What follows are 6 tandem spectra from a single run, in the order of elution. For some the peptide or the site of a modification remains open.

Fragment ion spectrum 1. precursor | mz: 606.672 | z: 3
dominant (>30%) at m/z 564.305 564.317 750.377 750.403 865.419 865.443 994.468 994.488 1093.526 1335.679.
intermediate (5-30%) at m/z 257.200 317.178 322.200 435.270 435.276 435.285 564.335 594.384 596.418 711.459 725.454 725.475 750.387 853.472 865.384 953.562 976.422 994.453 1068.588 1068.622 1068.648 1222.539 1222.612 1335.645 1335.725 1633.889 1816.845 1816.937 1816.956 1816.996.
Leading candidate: IAGKIIEVEDWEIFR, probability 99%
Labelled peaks: y_2 at 322.200; y_3 at 435.270; y_4 at 564.317; b_6 at 596.418; b_7 at 725.454; y_5 at 750.387; y_6 at 865.419; b_9 at 953.562; y_7-18 at 976.422; y_7 at 994.468; b_10 at 1068.588; y_8 at 1093.526; y_9 at 1222.539; y_10 at 1335.645; y_13 at 1633.889

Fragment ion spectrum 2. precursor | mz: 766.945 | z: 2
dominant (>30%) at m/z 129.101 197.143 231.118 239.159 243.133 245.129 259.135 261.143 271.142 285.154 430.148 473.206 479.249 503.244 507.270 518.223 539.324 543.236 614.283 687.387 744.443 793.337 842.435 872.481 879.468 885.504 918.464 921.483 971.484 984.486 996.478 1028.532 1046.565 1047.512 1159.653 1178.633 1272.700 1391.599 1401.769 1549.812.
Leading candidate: KLLPYEQSSLLEL, probability 90%
Labelled peaks: y_2-18 at 243.133; y_2 at 261.143; int PYEQ at 518.223; b_6 at 744.443; b_7 at 872.481; y_8 at 918.464; b_9-18 at 1028.532; b_9 at 1046.565; b_10 at 1159.653; y_10 at 1178.633; b_11 at 1272.700; b_12 at 1401.769

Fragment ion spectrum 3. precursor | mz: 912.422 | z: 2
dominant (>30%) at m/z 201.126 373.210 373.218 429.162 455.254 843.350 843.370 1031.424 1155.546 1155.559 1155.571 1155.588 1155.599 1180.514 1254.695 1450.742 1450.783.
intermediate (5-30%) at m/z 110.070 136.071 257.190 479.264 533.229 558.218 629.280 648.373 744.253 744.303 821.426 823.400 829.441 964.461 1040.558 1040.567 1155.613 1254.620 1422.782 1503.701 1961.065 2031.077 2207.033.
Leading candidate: DPSEEWVQKYVSDLE, probability 90%
Labelled peaks: b_4 at 429.162; b_5 at 558.218; b_6 at 744.303; b_7 at 843.350; y_8-17 at 964.461

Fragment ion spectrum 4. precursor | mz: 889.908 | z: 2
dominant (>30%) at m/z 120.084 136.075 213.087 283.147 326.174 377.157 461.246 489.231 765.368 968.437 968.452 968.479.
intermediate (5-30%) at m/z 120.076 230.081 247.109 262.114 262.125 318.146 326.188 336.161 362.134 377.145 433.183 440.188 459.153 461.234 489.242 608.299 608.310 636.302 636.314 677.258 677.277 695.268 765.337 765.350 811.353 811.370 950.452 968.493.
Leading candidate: FNDYTAVPDLYFENA, probability 60%
Labelled peaks: a_1 at 120.084; Imm-Y at 136.075; b_2 at 262.114; int YTA-18 at 318.146; int PDL at 326.174; int YTA at 336.161; b_3 at 377.145; int YFE at 440.188; int PDLY at 489.231; int PDLYF at 636.302; b_6-17 at 695.268; int PDLYFE at 765.350; b_7 at 811.370; y_8-18 at 950.452; y_8 at 968.437

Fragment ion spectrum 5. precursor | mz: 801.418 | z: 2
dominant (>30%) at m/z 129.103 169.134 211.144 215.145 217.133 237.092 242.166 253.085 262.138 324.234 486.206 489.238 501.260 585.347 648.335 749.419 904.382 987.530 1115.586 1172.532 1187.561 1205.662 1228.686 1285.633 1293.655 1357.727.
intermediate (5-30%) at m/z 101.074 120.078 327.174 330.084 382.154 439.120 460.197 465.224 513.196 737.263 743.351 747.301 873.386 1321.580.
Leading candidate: LMELQDCALPLLKD, probability 99%
Labelled peaks: Imm-Q at 101.074; a_2 at 217.133; y_2 at 262.138; int LPL at 324.234; int LQDC at 460.197; y_5 at 585.347; b_8 at 904.382; y_9 at 987.530; y_10 at 1115.586; y_11 at 1228.686; y_12 at 1357.727

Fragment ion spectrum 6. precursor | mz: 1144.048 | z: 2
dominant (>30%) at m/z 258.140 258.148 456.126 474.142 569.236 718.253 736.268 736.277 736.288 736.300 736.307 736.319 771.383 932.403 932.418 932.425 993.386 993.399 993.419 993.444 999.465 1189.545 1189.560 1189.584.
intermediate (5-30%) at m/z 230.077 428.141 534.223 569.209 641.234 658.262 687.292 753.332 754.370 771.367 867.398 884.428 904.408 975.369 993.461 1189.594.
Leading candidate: EDDNIAIIDVPVPSFSDSDPAA, probability 90%
Labelled peaks: y_3 at 258.148; b_4-18 at 456.126; b_4 at 474.142; int PSFSD at 534.223; b_5-18 at 569.209; b_6-17 at 641.234; b_6 at 658.262; b_7-18 at 753.332; b_7 at 771.367; b_8-17 at 867.398; b_8 at 884.428; y_10-18 at 975.369; y_10 at 993.419; b_9 at 999.465; y_12 at 1189.545

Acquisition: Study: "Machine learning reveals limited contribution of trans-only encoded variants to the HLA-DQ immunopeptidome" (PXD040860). Species sampled: Homo sapiens. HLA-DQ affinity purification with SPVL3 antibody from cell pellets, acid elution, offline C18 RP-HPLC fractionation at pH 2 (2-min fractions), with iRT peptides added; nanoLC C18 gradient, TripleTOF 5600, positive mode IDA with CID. Experimental condition: run type: fraction series; strain: IHW09063; material: HLA-homozygous B lymphoblastoid cells; medium: RPMI with 15% fetal bovine serum and sodium pyruvate; extract: HLA-DQ-bound peptides (SPVL3 antibody affinity eluate); fraction: RP-HPLC fraction 25. The peptides went into the measurement without being digested by a protease. Spectra from TripleTOF 5600.